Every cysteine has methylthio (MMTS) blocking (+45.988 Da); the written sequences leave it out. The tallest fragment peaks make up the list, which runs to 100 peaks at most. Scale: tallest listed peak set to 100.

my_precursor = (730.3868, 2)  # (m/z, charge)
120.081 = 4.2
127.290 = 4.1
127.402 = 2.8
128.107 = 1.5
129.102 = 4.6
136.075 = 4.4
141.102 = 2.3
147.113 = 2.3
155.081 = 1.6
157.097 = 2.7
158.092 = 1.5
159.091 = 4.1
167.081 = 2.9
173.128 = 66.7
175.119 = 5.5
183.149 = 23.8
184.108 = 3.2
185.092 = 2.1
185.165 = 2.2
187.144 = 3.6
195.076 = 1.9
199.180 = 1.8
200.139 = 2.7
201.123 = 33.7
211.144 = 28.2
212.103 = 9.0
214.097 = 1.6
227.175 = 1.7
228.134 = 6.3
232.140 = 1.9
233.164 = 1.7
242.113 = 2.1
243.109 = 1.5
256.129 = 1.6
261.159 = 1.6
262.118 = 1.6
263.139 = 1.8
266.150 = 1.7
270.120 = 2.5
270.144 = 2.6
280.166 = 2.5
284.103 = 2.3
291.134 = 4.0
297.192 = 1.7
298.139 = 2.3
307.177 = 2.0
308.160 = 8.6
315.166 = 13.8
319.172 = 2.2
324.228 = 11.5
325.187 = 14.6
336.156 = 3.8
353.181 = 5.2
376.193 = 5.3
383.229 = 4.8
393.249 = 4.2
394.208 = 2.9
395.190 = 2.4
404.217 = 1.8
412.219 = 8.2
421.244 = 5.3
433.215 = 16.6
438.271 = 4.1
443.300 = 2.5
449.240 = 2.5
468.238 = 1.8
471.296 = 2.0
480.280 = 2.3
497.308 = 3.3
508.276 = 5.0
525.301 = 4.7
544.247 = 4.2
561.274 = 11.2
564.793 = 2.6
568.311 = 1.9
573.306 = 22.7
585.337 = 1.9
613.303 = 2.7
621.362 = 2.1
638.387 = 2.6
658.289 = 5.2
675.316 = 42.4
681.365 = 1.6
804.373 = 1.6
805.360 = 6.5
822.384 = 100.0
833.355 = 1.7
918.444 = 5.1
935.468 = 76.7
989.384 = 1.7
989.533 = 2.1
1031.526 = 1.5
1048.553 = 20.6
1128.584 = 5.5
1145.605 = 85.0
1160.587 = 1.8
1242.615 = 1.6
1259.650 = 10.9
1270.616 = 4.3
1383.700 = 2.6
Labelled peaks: 175.119 y1 +R, 232.140 y2 +G, 319.172 y3 +S, 376.193 y4 +G, 433.215 y5 +G, 561.274 y6 +Q, 675.316 y7 +N, 822.384 y8 +F, 935.468 y9 +L, 468.238 y9²⁺, 1048.553 y10 +L, 1145.605 y11 +P, 573.306 y11²⁺, 1259.650 y12 +N, 201.123 b2 +SL, 315.166 b3 +N, 412.219 b4 +P, 525.301 b5 +L, 638.387 b6 +L, 158.092 y1-NH3, 544.247 y6-NH3, 658.289 y7-NH3, 804.373 y8-H2O, 805.360 y8-NH3, 918.444 y9-NH3, 1031.526 y10-NH3, 1128.584 y11-NH3, 564.793 y11-NH3²⁺, 1242.615 y12-NH3, 298.139 b3-NH3, 394.208 b4-H2O, 395.190 b4-NH3, 508.276 b5-NH3, 621.362 b6-NH3, 173.128 a2, 497.308 a5, 183.149 PL-CO internal, 184.108 NP-CO internal, 199.180 LL-CO internal, 200.139 LN-CO internal, 211.144 PL internal, 212.103 NP internal, 227.175 LL internal, 228.134 LN internal, 233.164 LF-CO internal, 243.109 NQ internal, 261.159 LF internal, 262.118 FN internal, 324.228 PLL internal, 325.187 LNP internal, 438.271 LNPL internal, 471.296 PLLF internal, 585.337 PLLFN internal, 120.081 imm F
Top candidate: SLNPLLFNQGGSGR 0.99
Modified residues: none
Molecular formula: C63H102N20O20
Calculated monoisotopic mass: 1458.7579 Da
Intensity explained: 84%
Bonds covered: 12 of 13
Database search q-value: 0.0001
Source protein: LysM domain-containing protein (AXG93_4448s1050, A0A176VD03)
Order not fixed by the main ion series: S1-L2

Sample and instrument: The sample derives from Marchantia polymorpha. Cleavage enzyme: trypsin. For these measurements the instrument was Orbitrap Exploris 480 and fragmentation was done by HCD.